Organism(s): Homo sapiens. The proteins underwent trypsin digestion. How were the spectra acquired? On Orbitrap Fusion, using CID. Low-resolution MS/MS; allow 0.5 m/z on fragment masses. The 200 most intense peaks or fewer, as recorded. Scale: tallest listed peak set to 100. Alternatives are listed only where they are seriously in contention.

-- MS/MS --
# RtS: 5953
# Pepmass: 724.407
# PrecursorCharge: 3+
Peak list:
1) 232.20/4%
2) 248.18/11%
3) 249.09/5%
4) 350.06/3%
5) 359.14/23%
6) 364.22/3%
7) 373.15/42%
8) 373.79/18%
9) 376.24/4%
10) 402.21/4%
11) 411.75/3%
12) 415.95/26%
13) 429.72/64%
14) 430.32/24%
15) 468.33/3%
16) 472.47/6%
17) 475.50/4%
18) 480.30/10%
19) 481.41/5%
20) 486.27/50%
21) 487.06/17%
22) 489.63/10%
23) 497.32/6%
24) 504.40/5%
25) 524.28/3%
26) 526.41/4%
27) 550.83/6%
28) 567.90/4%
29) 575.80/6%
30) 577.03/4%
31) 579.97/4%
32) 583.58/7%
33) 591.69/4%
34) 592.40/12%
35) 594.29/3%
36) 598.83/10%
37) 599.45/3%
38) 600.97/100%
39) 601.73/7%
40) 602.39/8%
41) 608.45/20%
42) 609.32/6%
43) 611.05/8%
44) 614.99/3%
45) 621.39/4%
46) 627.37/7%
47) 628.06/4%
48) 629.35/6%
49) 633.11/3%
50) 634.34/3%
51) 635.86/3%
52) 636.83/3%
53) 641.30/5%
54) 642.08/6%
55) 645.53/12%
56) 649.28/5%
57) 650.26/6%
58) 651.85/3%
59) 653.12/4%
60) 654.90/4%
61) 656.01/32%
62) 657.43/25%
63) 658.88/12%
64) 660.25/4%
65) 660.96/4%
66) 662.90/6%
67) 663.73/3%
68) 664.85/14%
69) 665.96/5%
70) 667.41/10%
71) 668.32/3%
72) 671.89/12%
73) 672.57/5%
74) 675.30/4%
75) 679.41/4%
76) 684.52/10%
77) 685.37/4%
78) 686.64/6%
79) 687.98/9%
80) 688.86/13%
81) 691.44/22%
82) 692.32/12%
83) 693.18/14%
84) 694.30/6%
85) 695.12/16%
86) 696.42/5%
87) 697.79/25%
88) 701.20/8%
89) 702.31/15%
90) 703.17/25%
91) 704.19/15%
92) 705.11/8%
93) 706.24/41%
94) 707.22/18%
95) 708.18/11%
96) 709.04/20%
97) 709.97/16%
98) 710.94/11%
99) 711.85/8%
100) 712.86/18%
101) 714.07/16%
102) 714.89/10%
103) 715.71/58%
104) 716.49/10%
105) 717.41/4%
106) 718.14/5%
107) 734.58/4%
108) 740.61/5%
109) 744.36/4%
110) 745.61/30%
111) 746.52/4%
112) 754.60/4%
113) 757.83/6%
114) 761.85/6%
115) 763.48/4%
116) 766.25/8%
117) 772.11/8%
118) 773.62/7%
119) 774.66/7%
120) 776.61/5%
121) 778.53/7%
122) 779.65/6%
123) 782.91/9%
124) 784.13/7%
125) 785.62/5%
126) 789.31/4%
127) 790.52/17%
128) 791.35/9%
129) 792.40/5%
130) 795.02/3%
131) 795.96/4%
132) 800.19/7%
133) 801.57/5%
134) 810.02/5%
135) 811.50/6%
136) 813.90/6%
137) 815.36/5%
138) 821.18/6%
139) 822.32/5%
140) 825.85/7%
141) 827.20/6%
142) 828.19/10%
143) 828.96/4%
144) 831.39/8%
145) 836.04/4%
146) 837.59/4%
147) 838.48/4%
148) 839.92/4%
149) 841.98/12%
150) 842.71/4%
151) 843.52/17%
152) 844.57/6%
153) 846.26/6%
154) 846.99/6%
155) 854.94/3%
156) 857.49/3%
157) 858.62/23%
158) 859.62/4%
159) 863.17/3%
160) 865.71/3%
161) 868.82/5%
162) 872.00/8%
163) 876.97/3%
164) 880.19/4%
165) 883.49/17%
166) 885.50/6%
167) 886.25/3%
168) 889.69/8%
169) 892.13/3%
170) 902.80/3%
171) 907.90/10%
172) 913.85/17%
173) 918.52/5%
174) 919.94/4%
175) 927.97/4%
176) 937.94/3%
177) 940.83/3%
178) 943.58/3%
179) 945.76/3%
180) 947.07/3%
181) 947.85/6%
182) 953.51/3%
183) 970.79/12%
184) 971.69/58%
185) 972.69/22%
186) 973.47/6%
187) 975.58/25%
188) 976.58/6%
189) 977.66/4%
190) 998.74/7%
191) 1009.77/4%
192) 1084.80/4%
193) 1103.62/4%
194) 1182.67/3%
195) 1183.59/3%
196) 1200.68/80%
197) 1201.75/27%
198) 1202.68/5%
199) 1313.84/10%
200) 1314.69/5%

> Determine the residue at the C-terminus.
Arginine, written R.

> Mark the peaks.
232.20: y2+
373.15: b4++
429.72: b5++
486.27: b6++
600.97: y12++
602.39: y6+
608.45: b3+
609.32: b3+ iso1
657.43: y13++
691.44: b10++
745.61: b4+
746.52: b4+ iso1
790.52: y8+
791.35: y8+ iso1
841.98: b13++
858.62: b5+
859.62: b5+ iso1
918.52: y9+
970.79: b16++
971.69: b6+
972.69: b6+ iso1
975.58: y10+
976.58: y10+ iso1
1103.62: y11+
1200.68: y12+
1201.75: y12+ iso1
1313.84: y13+
1314.69: y13+ iso1

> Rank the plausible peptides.
(+229.16)-IHQHILPQGQGMLSGIGR
How sure: 99%

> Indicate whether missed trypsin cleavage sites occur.
The peptide contains none.

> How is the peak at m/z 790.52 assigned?
The m/z 790.52 peak is y8+, meaning the last 8 residues (GMLSGIGR), charge 1+.

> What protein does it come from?
Nuclear pore complex protein Nup133 (NUP133, Q8WUM0), residues 240 to 257.